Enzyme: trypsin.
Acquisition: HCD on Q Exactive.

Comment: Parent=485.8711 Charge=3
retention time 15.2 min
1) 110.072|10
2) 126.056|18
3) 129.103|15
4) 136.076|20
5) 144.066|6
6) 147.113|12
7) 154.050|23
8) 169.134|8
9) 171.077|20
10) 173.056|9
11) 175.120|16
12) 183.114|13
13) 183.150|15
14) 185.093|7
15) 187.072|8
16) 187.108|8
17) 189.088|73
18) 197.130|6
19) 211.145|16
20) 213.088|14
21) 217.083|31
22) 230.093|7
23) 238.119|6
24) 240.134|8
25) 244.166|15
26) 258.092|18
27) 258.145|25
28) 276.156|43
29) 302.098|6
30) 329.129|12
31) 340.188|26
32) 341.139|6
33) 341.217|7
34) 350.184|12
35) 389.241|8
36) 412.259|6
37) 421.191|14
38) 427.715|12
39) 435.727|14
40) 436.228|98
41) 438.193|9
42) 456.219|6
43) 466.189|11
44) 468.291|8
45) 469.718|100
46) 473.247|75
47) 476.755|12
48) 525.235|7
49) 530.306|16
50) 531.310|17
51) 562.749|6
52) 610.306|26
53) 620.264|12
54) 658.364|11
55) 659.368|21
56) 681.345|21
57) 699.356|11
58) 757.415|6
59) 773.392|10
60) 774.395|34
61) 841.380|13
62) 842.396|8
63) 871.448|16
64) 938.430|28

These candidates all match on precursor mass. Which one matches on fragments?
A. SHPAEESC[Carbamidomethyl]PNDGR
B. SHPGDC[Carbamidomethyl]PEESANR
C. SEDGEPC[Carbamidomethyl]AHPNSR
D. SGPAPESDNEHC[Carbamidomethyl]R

C, sequence SEDGEPC[Carbamidomethyl]AHPNSR. Matched b and y fragment ions: 1 for A, 1 for B, 11 for C and 1 for D.

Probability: 0.99
Interpreted peaks: 110.072: imm. H, 175.120: y1, 189.088: a2, 217.083: b2, 302.098: internal EDG, 329.129: internal PC[Carbamidomethyl]A, 421.191: y7^2, 456.219: y4-17, 466.189: internal PC[Carbamidomethyl]AH, 469.718: y8^2, 473.247: y4, 525.235: y9-18^2, 562.749: y10^2, 610.306: y5, 620.264: y11^2, 681.345: y6, 841.380: y7, 938.430: y8